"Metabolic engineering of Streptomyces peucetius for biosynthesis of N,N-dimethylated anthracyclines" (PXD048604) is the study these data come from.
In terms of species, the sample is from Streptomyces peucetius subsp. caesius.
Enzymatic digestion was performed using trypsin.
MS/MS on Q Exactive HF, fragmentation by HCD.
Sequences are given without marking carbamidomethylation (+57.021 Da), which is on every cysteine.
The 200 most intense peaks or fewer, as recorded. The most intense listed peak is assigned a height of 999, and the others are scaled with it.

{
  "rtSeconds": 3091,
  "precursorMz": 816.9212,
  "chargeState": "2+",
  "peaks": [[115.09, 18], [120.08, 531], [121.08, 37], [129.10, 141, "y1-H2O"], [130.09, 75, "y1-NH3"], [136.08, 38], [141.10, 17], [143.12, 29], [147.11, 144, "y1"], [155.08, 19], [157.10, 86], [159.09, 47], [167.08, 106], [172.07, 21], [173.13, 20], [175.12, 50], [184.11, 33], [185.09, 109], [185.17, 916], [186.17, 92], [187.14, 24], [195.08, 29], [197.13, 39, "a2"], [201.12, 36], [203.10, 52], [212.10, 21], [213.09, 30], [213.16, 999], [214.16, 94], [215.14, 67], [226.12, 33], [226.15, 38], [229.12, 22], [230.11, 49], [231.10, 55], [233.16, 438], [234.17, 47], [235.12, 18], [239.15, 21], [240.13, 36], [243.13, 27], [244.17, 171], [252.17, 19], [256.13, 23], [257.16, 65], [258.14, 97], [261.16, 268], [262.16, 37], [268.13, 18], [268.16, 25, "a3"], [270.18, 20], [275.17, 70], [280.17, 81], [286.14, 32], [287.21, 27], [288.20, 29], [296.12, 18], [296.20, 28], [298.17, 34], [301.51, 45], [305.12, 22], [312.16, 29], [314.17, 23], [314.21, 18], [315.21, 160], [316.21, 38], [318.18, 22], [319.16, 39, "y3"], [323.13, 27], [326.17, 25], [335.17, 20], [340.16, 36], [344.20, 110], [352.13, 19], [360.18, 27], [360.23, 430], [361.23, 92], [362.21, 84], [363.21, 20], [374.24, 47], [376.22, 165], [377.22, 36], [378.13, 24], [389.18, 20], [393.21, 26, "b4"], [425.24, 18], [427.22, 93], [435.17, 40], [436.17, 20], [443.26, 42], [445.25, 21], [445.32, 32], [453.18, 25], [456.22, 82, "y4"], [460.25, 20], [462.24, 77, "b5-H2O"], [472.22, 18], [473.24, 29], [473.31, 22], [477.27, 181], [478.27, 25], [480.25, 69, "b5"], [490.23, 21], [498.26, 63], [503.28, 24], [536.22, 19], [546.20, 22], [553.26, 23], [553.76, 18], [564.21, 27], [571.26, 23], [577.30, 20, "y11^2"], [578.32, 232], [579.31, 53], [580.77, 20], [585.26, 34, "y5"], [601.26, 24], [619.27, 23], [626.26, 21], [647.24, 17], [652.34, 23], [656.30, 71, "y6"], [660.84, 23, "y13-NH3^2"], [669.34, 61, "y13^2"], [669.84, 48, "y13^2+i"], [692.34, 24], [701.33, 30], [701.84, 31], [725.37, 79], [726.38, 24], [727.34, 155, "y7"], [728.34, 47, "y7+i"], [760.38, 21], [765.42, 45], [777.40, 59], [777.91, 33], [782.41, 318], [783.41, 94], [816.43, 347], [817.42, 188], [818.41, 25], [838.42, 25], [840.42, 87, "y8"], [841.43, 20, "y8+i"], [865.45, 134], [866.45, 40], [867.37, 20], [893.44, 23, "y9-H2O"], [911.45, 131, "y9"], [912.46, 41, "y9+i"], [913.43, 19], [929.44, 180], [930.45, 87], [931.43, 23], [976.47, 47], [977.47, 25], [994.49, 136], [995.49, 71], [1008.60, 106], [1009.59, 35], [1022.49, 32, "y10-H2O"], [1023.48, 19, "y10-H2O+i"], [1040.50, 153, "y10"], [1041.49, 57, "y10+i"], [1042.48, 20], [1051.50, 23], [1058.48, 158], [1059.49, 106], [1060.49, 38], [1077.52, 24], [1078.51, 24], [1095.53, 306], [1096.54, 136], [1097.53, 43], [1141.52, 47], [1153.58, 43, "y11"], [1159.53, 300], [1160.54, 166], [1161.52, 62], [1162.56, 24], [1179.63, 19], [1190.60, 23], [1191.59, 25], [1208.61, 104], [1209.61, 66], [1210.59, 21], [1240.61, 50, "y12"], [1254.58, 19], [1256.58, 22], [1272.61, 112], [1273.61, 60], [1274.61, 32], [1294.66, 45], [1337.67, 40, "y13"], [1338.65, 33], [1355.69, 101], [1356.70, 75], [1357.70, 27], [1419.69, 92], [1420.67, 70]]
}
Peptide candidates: {"(-17.03)-QIAPSLEAIAAEHGDK": 0.90}
Modifications: cyclisation to pyroglutamate on the N-terminus
Calculated mass: 1631.8155 Da
Precursor error: +7.6 ppm
Matched intensity: 13%
Bond coverage: 12 of 15
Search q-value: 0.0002
Protein's organism: Streptomyces peucetius
Observed mass: 1631.828 Da
Order not fixed by the main ion series: Q1-A3, G14-D15
Probable second peptide in the scan: VIFLTEM(+15.99)GFTTTQK (2+, m/z 816.42): 213.16 -> b2, 275.17 -> y2, 360.23 -> b3, 376.22 -> y3, 473.31 -> b4, 477.27 -> y4, 578.32 -> y5, 782.41 -> y7, 929.44 -> y8, 1058.48 -> y9, 1159.53 -> y10, 1272.61 -> y11, 1419.69 -> y12